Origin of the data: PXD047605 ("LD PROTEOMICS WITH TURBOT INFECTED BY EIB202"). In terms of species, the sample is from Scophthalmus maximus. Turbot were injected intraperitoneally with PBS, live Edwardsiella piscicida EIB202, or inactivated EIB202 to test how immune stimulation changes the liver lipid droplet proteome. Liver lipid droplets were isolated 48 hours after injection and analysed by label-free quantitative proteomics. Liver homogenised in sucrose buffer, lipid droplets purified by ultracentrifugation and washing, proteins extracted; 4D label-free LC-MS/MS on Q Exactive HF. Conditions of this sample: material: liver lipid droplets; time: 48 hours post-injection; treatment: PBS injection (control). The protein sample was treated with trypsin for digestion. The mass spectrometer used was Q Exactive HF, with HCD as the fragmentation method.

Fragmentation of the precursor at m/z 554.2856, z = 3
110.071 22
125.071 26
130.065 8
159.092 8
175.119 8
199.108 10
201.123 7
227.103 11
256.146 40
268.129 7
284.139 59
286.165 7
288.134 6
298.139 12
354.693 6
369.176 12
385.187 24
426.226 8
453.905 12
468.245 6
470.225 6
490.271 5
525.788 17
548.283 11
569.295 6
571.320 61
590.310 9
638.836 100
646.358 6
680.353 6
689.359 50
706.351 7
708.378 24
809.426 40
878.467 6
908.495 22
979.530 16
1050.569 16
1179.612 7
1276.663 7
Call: PWTPEAAVTHPEAVR
Chance of being right: 99%
Other possibilities: none in contention
Elemental formula: C75H113N21O22
Monoisotopic mass: 1659.8369 Da
Explained intensity: 89%
Cleavages seen: 10 of 14
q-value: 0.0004
Precursor neutral mass: 1659.835 Da
Cleavage: one end was not made by the enzyme
Ions assigned:
175.119 y1
571.320 y5
286.165 y5^2
708.378 y6
354.693 y6^2
809.426 y7
908.495 y8
979.530 y9
490.271 y9^2
1050.569 y10
525.788 y10^2
1179.612 y11
590.310 y11^2
1276.663 y12
638.836 y12^2
426.226 y12^3
689.359 y13^2
284.139 b2
385.187 b3
680.353 y13-18^2
256.146 a2
548.283 prec-18^3
199.108 internal TP
201.123 internal VT
227.103 internal PE
288.134 internal WT
298.139 internal PEA
369.176 internal PEAA
468.245 internal PEAAV
569.295 internal PEAAVT
110.071 immonium H
159.092 immonium W